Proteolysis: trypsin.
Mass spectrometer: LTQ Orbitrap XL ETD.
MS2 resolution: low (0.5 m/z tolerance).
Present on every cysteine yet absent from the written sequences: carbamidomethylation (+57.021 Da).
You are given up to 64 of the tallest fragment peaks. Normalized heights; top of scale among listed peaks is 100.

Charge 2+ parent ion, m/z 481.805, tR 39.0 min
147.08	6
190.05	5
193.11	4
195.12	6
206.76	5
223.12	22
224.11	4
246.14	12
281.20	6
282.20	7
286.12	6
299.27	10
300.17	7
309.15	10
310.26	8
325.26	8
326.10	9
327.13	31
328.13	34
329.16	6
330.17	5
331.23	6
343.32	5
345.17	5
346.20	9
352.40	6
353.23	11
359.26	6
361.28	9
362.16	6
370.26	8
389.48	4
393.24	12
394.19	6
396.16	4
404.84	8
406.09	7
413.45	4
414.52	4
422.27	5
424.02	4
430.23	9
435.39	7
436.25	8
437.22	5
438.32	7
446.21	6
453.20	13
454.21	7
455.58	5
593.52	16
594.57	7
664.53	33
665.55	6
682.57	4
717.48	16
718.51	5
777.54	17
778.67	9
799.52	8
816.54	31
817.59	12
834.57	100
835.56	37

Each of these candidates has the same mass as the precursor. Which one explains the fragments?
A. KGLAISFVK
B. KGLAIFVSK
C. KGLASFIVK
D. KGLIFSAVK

It's A: KGLAISFVK.

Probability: 99%
Marked peaks: 147.08 is y1, 246.14 is y2, 393.24 is y3, 593.52 is y5, 664.53 is y6, 777.54 is y7, 834.57 is y8, 299.27 is b3, 370.26 is b4, 717.48 is b7, 816.54 is b8, 281.20 is b3-H2O, 282.20 is b3-NH3, 353.23 is b4-NH3, 799.52 is b8-NH3, 594.57 is y5 M+1, 665.55 is y6 M+1, 718.51 is b7 M+1, 778.67 is y7 M+1, 817.59 is b8 M+1, 835.56 is y8 M+1